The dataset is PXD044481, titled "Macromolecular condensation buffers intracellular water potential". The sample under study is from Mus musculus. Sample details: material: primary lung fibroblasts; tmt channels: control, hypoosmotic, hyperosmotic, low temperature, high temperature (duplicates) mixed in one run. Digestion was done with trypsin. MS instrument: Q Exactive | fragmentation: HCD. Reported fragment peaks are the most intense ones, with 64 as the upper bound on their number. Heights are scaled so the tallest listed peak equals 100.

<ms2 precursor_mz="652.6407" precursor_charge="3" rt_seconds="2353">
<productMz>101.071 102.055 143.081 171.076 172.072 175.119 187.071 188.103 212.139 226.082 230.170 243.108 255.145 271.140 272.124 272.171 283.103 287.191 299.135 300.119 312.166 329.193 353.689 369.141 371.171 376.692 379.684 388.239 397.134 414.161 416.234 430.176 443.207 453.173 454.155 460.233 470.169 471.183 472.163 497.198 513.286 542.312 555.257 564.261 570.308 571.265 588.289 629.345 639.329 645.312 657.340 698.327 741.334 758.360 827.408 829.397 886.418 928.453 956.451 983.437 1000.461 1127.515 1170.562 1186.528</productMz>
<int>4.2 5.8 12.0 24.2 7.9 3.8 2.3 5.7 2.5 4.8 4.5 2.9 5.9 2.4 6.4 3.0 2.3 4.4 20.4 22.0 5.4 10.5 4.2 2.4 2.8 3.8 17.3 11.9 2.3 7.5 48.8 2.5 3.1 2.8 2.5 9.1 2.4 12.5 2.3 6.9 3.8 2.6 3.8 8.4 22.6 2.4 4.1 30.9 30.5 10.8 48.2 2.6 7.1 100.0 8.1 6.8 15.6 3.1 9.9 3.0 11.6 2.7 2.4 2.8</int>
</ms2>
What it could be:
- (+229.16)-GEPGSP(+15.99)GENGAP(+15.99)GQMGPR (highly likely, 90%)
Modifications: a TMT 6/10/11-plex tag on the N-terminus, oxidation on P6 and oxidation on P12
Theoretical neutral mass: 1954.9006 Da
Precursor error: -0.2 ppm
Bonds covered: 17 of 17
Residues whose order the peaks leave open: none
Peak assignments:
y(7)	758.36
b(2)	416.23
b(5)	657.34
a(5)	629.35
b(5)-H2O	639.33
int(P(+15.99)G)	171.08
b(4)	570.31
int(P(+15.99)GE)	300.12
int(P(+15.99)GQ)	299.14
y(7)++	379.68
y(9)	886.42
int(P(+15.99)GENG)	471.18
int(P(+15.99)G-CO)	143.08
a(2)	388.24
y(10)	1000.46
y(6)	645.31
y(3)	329.19
b(8)	956.45
y(4)	460.23
b(7)	827.41
int(NG)	172.07
int(P(+15.99)GEN)	414.16
y(7)-NH3	741.33
y(8)	829.40
y(2)-NH3	255.15
immonium E	102.06
y(3)-NH3	312.17
whole tag	230.17
b(1)	287.19
immonium Q	101.07
y(5)	588.29
y(1)	175.12
b(3)	513.29
a(8)	928.45
y(4)-NH3	443.21
y(2)	272.17
y(10)-NH3	983.44
int(NGA)	243.11
y(7)-NH3++	371.17
y(12)	1186.53
b(10)	1127.52
a(4)	542.31
int(P(+15.99)GQM)	430.18
y(5)-NH3	571.27
int(GE)	187.07